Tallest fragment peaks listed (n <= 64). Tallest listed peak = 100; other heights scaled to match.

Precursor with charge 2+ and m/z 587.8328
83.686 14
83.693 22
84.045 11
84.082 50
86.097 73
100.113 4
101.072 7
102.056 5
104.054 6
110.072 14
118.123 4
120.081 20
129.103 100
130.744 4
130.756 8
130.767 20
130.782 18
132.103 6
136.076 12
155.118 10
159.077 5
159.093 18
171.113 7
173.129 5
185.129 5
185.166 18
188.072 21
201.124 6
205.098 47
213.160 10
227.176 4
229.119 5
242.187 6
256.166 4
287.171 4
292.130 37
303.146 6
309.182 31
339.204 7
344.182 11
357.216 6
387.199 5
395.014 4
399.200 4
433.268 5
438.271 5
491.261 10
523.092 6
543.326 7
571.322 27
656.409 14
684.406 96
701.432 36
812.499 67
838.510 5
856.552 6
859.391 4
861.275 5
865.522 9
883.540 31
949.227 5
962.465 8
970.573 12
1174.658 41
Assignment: RTEAILKASW (confident, 99%)
PTMs: none
Monoisotopic mass: 1173.6506 Da
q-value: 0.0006
Measured neutral mass: 1173.651 Da
Explained peaks: imm(E-H2O) = 84.045, imm(K-NH3) = 84.082, imm(L/I) = 86.097, imm(E) = 102.056, internal AS = 159.077, imm(W) = 159.093, internal AI = 185.129, y1 = 205.098, internal IL = 227.176, internal LK = 242.187, internal KAS = 287.171, y2 = 292.130, b3 = 387.199, b8-H2O^2 = 433.268, y4 = 491.261, a5 = 543.326, b5 = 571.322, a6 = 656.409, b6 = 684.406, b7 = 812.499, b8-H2O = 865.522, b8 = 883.540, b9 = 970.573, prec = 1174.658

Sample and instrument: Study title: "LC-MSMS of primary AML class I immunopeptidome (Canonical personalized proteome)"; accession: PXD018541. Taxon: Homo sapiens. The sample: material: leukemic blasts; clinical group: acute myeloid leukemia; extract: MHC class I peptides. Enzyme: none (no digestion step). The experiment used Q Exactive HF as its mass spectrometer.